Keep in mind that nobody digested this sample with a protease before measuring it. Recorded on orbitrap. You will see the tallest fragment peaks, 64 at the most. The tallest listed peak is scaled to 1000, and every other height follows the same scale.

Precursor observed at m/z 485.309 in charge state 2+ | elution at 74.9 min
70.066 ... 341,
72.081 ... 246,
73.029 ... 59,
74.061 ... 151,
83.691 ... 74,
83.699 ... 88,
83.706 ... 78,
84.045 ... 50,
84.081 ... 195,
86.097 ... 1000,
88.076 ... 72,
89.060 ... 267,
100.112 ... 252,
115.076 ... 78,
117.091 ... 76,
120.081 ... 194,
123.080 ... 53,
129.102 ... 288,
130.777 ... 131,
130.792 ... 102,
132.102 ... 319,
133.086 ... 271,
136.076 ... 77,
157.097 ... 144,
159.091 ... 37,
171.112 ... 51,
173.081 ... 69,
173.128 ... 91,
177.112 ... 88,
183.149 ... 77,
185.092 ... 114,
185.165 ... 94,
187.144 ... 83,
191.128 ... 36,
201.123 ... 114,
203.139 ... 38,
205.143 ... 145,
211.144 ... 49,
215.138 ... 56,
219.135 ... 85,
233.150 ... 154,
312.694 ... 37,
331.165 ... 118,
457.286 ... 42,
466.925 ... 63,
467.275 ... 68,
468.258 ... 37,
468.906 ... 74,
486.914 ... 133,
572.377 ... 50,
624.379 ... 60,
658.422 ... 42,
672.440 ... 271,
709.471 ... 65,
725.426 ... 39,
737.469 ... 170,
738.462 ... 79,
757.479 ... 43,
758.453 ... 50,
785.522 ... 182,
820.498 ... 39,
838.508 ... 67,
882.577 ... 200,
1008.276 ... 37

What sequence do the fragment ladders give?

Since the precursor at m/z 485.309 has charge 2+, its neutral mass is 968.603 Da.

The y series goes from the C-terminus, and its starting value is water plus a proton (19.018):
y1 132.102: +113.084 = L/I
y 672.440: +540.338 = an unassigned stretch
y 785.522: +113.082 = L/I
y 882.577: +97.055 = P
The whole peptide (MH+) lies 87.03 above the last y ion, matching S

Starting from a proton (1.007), the b series reads from the N-terminus:
b2 185.092: +184.085 = possibly P + S (order not shown)
b 624.379: +439.287 = an unassigned stretch
b 725.426: +101.047 = T
b 838.508: +113.082 = L/I
Between the last b ion and the whole peptide (MH+ - H2O): 113.09 = L/I

The complement of y 672.440 lies 326.20 from b 624.379: an unassigned stretch

Partial sequence: SPL[326.20 Da]TLL. I and L are not distinguished.

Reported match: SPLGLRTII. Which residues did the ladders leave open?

326.20: GLR, 326.207 by calculation
Total: 968.602 Da calculated, 968.603 Da from the precursor.

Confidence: 0.99
Peaks accounted for: {"imm(P)": 70.066, "imm(T)": 74.061, "imm(L/I)": 86.097, "y1": 132.102, "a2": 157.097, "b2": 185.092, "b6(2+)": 312.694, "b6": 624.379, "y6": 672.440, "b7": 725.426, "y7": 785.522, "b8-18": 820.498, "b8": 838.508, "y8": 882.577}